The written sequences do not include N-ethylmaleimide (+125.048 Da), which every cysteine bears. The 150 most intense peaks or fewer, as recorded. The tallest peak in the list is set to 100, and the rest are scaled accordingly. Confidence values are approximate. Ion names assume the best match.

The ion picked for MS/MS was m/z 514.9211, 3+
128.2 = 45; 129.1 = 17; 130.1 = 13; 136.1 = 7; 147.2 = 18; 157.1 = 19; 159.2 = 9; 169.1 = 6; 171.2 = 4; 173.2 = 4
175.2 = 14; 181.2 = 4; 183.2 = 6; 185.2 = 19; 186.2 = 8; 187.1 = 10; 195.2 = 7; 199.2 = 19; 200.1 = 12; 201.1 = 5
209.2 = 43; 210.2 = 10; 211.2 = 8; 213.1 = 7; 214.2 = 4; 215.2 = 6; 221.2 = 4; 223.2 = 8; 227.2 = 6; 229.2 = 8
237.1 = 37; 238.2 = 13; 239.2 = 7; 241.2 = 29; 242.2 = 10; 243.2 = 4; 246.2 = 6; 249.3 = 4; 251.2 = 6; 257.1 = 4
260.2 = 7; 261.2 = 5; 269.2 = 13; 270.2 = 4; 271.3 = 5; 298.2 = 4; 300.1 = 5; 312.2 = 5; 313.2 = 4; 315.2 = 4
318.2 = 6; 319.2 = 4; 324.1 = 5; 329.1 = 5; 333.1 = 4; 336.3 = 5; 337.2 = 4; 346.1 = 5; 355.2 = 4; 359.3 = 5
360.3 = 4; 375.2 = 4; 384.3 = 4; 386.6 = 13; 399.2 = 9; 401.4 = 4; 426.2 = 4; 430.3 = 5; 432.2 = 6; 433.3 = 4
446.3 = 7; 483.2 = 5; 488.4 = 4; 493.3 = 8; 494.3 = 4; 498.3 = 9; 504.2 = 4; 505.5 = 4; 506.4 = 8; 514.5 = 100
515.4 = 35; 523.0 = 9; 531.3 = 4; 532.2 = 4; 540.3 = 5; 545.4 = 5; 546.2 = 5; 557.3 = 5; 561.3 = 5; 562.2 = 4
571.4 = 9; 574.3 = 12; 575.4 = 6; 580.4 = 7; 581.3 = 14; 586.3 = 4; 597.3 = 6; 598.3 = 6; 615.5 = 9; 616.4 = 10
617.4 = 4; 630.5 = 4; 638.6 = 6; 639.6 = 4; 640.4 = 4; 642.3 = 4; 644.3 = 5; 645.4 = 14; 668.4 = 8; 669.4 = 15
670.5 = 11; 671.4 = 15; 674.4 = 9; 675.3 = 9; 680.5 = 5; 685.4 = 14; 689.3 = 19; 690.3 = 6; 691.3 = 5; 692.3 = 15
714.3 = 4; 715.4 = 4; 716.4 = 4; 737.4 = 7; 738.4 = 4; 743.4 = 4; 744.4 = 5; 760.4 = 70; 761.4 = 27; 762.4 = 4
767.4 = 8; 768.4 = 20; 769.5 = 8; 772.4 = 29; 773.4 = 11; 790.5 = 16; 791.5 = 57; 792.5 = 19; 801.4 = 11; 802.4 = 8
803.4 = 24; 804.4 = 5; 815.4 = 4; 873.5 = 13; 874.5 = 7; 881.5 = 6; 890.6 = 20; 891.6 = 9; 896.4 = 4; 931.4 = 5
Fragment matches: -
Best candidate: unknown
Precursor neutral mass: 1541.741 Da

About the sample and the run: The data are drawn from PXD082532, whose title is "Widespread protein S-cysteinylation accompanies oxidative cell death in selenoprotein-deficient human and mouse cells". The study's record names Homo sapiens and Mus musculus. Sample details: extract: in-gel tryptic digest. Protein digestion was performed with trypsin. Setup: Orbitrap Fusion Lumos, HCD. Fragment masses are of low resolution, good to about 0.5 m/z.